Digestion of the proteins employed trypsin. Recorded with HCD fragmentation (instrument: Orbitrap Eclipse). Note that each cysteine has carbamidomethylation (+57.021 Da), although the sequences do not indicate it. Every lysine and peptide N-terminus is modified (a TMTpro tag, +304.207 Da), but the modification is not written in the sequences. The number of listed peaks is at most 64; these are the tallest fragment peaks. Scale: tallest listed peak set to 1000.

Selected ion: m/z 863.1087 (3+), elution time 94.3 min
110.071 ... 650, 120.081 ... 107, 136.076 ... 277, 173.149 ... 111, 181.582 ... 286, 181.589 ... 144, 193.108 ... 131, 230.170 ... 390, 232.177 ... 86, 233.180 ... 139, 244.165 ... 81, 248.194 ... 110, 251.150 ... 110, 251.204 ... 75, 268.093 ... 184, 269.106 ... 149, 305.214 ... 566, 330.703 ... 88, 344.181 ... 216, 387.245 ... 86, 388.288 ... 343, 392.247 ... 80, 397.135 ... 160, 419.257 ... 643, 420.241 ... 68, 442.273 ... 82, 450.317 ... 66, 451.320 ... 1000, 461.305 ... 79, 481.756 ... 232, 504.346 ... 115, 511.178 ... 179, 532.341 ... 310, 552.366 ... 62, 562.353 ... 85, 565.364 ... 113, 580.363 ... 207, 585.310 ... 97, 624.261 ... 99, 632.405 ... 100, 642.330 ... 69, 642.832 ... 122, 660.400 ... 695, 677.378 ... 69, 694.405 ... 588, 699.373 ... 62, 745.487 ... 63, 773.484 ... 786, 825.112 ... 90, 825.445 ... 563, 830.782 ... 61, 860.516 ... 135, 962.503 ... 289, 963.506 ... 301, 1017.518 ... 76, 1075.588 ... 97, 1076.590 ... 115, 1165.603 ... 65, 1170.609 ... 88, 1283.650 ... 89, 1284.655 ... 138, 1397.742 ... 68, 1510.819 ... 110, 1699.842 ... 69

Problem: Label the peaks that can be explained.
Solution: 110.071: imm H, 251.150: internal-IH, 269.106: internal-HM, 305.214: tag ion, 419.257: b1, 451.320: y1, 481.756: y5^2+, 504.346: a2, 532.341: b2, 562.353: y2-H2O, 580.363: y2, 632.405: a3, 660.400: b3, 677.378: y3-NH3, 694.405: y3, 745.487: a4, 773.484: b4, 825.445: y4, 860.516: b5, 962.503: y5, 963.506: y5 iso1, 1075.588: y6, 1076.590: y6 iso1

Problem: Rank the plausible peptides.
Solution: NLQLSS[Phospho]EENIIHMNEK 98%

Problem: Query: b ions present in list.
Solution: b1, b2, b3, b4 and b5.

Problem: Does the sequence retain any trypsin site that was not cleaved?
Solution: None present.